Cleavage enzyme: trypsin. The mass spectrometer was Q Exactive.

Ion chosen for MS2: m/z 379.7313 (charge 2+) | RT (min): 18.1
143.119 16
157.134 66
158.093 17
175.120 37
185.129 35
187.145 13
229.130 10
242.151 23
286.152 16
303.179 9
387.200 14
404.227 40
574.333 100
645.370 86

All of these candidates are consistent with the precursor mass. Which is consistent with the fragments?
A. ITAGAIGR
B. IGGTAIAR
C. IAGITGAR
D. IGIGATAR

IAGITGAR, choice C. Matched b and y fragment ions: 2 for A, 2 for B, 7 for C and 2 for D.

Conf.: 99%
Fragment assignments: 175.120 y1 | 303.179 y3 | 404.227 y4 | 574.333 y6 | 645.370 y7 | 185.129 b2 | 242.151 b3 | 158.093 y1-17 | 229.130 y2-17 | 286.152 y3-17 | 387.200 y4-17 | 157.134 a2